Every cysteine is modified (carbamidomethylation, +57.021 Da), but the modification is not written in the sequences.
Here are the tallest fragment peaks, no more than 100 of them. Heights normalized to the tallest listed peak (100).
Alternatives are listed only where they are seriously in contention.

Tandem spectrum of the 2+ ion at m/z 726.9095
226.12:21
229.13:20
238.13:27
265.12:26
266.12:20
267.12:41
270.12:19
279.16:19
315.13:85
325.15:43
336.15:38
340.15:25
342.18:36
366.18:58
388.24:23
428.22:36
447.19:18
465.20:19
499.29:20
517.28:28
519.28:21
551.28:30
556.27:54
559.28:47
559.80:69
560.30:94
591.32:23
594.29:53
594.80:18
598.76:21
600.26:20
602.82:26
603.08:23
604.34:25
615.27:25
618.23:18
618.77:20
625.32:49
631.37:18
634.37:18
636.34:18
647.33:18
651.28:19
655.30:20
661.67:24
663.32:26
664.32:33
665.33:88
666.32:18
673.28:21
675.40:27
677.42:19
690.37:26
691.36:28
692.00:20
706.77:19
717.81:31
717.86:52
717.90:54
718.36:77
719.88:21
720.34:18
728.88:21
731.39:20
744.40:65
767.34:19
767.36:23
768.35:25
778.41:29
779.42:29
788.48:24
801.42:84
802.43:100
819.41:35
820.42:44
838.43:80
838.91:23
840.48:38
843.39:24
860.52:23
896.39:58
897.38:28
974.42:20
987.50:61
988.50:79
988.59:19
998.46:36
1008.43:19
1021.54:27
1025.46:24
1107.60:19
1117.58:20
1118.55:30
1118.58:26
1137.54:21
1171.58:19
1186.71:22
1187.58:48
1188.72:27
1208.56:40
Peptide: HEVVEAIVTQVTK, very likely, 90%
PTMs: none
Share of listed intensity explained: 12%
Bonds covered: 5 of 12
Order not shown by the fragments: H1-E2, V4-E5, V8-K13
Marked peaks:
m/z 366.18: b(3)
m/z 594.29: b(5)
m/z 665.33: b(6)
m/z 675.40: y(6)
m/z 717.90: p-H2O^2
m/z 778.41: b(7)
m/z 779.42: b(7) 13C
m/z 788.48: y(7)
m/z 1186.71: y(11)

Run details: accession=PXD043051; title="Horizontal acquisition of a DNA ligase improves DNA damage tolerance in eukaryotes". Organism(s): Adineta vaga. Sample details: material: whole animal soluble protein extract. The digest was prepared with trypsin. Spectra from timsTOF Pro.